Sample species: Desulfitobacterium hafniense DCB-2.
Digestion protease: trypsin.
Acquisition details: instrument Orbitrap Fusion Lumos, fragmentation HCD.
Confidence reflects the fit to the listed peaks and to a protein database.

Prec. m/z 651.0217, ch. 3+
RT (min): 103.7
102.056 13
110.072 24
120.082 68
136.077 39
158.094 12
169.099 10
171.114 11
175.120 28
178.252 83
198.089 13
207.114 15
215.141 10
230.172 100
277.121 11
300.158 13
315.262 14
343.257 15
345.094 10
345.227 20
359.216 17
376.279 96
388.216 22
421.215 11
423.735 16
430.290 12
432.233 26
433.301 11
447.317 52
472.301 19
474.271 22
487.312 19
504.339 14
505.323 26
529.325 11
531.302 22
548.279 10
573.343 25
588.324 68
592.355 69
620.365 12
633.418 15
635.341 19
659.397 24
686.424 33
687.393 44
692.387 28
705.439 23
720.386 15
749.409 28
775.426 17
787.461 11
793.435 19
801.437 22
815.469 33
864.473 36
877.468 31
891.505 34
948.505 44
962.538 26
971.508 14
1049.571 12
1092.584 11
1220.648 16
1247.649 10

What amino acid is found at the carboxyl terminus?
That is arginine (R).

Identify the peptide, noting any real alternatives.
* [TMT6plex]-SDVGVNTSFELVEGLR (99%)

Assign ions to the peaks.
102.056 [imm(E)], 120.082 [imm(F)], 158.094 [y1-NH3], 175.120 [y1], 230.172 [tag ion], 300.158 [int. EGL], 345.227 [y3], 432.233 [b2], 474.271 [y4], 531.302 [b3], 573.343 [y5], 588.324 [b4], 659.397 [a5], 686.424 [y6], 687.393 [b5], 801.437 [b6], 815.469 [y7], 962.538 [y8], 971.508 [b8-H2O], 1049.571 [y9]

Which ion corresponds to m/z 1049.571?
The peak at m/z 1049.571 is y9: the last 9 residues (SFELVEGLR), charge 1+.

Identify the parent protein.
Signal recognition particle receptor FtsY (ftsY, B8FRM3), residues 55 to 70.